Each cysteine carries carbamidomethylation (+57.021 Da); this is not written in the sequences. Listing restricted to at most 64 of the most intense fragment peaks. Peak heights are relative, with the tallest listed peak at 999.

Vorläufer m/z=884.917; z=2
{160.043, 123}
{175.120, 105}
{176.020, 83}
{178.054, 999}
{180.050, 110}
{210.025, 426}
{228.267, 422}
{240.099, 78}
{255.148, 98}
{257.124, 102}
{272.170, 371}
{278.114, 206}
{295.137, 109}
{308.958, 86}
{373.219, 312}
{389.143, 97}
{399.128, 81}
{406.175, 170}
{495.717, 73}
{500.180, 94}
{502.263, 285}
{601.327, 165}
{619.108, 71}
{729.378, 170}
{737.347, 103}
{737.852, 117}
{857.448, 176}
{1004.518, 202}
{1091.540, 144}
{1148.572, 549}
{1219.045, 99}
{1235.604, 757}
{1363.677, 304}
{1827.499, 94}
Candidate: YNQQSGSFQQVETPR
Estimated confidence: high, 99%
Modified residues: none | Molecular formula: C75H113N23O27 | Source protein: Uncharacterized protein LOC112460921 isoform X1 (LOC112460921, A0A6J1QGY0) | Position in protein: 1314-1328
Ion assignments: 175.120 (y1+) | 255.148 (y2-NH3+) | 257.124 (internal QQ) | 272.170 (y2+) | 278.114 (b2+) | 373.219 (y3+) | 389.143 (b3-NH3+) | 406.175 (b3+) | 502.263 (y4+) | 601.327 (y5+) | 729.378 (y6+) | 737.347 (y13-H2O++) | 737.852 (y13-NH3++) | 857.448 (y7+) | 1004.518 (y8+) | 1091.540 (y9+) | 1148.572 (y10+) | 1235.604 (y11+) | 1363.677 (y12+)

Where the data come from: Organism(s): Temnothorax nylanderi. The protease here was trypsin. Precursors were fragmented using HCD; instrument: Q Exactive HF.